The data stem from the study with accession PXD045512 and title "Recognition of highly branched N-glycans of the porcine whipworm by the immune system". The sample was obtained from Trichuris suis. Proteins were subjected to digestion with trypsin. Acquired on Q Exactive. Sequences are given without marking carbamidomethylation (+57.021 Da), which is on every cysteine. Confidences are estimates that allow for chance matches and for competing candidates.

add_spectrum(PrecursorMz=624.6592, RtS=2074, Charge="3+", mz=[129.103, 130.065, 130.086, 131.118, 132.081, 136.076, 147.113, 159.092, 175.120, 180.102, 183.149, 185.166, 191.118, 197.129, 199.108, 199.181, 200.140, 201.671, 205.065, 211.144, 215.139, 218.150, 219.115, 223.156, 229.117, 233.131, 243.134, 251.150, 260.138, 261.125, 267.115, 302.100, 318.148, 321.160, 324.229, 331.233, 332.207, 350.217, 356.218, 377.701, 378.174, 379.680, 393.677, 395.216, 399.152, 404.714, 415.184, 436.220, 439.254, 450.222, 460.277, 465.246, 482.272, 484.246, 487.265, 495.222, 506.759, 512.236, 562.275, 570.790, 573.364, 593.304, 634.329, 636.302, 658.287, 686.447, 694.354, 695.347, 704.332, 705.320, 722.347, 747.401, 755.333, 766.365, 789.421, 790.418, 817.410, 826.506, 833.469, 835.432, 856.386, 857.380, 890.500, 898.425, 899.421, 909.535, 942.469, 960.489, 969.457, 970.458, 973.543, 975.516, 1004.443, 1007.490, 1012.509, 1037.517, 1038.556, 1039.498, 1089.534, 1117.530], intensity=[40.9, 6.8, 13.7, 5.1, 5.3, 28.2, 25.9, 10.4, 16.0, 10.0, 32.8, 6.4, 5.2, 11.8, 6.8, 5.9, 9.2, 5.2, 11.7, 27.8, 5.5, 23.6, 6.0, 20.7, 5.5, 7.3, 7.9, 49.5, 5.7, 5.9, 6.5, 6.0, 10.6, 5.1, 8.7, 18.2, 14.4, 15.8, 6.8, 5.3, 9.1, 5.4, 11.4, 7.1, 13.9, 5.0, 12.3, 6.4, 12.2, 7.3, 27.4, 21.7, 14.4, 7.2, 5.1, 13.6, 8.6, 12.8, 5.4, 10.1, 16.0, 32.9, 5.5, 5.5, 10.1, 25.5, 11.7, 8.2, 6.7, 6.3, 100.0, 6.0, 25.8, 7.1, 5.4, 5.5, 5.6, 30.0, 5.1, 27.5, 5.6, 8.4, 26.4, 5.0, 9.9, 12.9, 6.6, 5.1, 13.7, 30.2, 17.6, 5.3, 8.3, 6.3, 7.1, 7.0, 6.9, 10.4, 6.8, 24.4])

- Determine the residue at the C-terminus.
  Lysine, K.

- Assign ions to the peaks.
  147.113  y1+ +K
218.150  y2+ +A
331.233  y3+ +L
460.277  y4+ +E
573.364  y5+ +I
686.447  y6+ +L
833.469  y7+ +M(ox)
890.500  y8+ +G
251.150  b2+ +HL
350.217  b3+ +V
465.246  b4+ +D
233.131  b4++
593.304  b5+ +Q
722.347  b6+ +E
835.432  b7+ +L
1039.498  b9+ +M(ox)G
129.103  y1-H2O+
130.086  y1-NH3+
200.140  y2-H2O+
826.506  y8-CH4SO+
973.543  y9-CH4SO+
695.347  y12-H2O++
332.207  b3-H2O+
704.332  b6-H2O+
705.320  b6-NH3+
817.410  b7-H2O+
223.156  a2+
694.354  a6+
318.148  int LM(ox)G
356.218  int LIE

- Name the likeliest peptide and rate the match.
  HLVDQELM(ox)GM(ox)LIELAK, probability 0.99

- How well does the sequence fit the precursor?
  Calculation gives m/z 624.6584, hence an error of +1.3 ppm.